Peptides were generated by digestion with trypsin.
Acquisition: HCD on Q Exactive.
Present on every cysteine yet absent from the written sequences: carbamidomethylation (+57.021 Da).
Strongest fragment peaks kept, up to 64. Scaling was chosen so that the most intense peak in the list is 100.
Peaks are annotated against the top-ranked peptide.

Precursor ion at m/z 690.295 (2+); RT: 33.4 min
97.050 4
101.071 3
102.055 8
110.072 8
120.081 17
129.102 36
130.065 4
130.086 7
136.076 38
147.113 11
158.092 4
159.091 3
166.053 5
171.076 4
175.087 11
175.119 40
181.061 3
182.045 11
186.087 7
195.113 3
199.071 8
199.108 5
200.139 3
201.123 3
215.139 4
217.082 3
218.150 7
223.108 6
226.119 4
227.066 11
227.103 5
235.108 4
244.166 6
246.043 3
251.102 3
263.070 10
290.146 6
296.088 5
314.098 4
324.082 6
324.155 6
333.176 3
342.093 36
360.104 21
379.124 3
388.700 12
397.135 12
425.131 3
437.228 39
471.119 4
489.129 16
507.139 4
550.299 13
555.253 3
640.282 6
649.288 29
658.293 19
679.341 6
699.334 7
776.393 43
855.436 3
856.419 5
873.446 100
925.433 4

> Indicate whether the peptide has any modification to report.
Yes. The peptide carries the following: oxidation on M4.

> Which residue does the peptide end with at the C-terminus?
R = arginine.

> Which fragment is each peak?
102.06: a1, 120.08: imm F, 158.09: y1-NH3, 175.12: y1, 195.11: int(PP), 199.11: int(PE-CO), 217.08: a2, 227.07: b2-H2O, 227.10: int(PE), 263.07: int(DM[Oxidation]), 290.15: y2, 324.16: int(PPE), 342.09: b3-H2O, 360.10: b3, 388.70: y6²⁺, 437.23: y7²⁺, 489.13: b4-H2O, 507.14: b4, 550.30: y4, 658.29: precursor-CH4SO²⁺, 679.34: y5, 699.33: int(PPELFD), 776.39: y6, 855.44: y7-H2O, 856.42: y7-NH3, 873.45: y7

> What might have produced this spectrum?
1. EDDM[Oxidation]PPELFDR (very high)

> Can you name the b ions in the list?
b3 and b4.